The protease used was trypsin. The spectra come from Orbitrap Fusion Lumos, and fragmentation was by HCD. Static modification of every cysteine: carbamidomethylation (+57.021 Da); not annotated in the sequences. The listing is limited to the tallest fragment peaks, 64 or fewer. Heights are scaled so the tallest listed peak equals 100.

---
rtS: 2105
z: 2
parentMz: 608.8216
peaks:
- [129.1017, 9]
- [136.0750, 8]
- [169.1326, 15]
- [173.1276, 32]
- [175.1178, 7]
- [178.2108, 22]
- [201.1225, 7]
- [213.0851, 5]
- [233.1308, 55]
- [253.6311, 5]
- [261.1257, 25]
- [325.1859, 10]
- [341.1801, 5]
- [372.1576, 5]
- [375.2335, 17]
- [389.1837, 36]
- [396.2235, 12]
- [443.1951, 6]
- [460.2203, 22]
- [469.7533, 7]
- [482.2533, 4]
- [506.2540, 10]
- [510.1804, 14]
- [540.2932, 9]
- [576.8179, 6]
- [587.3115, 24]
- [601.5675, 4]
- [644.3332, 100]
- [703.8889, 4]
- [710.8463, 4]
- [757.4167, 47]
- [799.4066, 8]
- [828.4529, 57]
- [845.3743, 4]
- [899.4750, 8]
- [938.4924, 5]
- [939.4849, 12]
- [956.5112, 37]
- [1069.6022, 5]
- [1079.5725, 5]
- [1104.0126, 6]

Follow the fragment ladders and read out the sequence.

The 2+ precursor ion, m/z 608.8216, has neutral mass 1215.629 Da.

Reading the y ions from the C-terminus, with water plus a proton (19.018) as the start:
y1 175.1178: +156.1000 = R
y3 375.2335: +200.1157 = possibly L/I + S, or T + V (order not shown)
y5 587.3115: +212.0780 = possibly D + P (order not shown)
y6 644.3332: +57.0217 = G
y7 757.4167: +113.0835 = L/I
y8 828.4529: +71.0362 = A
y9 956.5112: +128.0583 = Q
y10 1069.6022: +113.0910 = L/I
What remains between the final y ion and the whole peptide (MH+)? 147.03 = M(+15.99)

b series, read from the N-terminus, starting from a proton (1.007):
b2 261.1257: +260.1184 = possibly L/I + M(+15.99), or P + Y (order not shown)
b3 389.1837: +128.0580 = Q
b4 460.2203: +71.0366 = A

Putting the steps together: M[+15.9949]LQALG<212.0780><200.1157>R. This is not a full sequence. Leu and Ile weigh the same, so both are written L.

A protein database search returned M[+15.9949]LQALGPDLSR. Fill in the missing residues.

212.0780 = PD (calculated 212.080)
200.1157 = LS (calculated 200.116)
Total: 1215.628 Da calculated, 1215.629 Da from the precursor.

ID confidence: very high
Ions assigned:
| m/z | ion |
|---|---|
| 644.3332 | y(6) |
| 828.4529 | y(8) |
| 233.1308 | a(2) |
| 757.4167 | y(7) |
| 956.5112 | y(9) |
| 389.1837 | b(3) |
| 173.1276 | internal LS-28 |
| 261.1257 | b(2) |
| 587.3115 | y(5) |
| 460.2203 | b(4) |
| 375.2335 | y(3) |
| 939.4849 | y(9)-17 |
| 396.2235 | b(4)-64 |
| 325.1859 | b(3)-64 |
| 469.7533 | y(9)-18^2 |
| 175.1178 | y(1) |
| 201.1225 | internal LS |
| 576.8179 | parent-64^2 |
| 443.1951 | b(4)-17 |
| 372.1576 | b(3)-17 |
| 1069.6022 | y(10) |
| 213.0851 | internal PD |
| 938.4924 | y(9)-18 |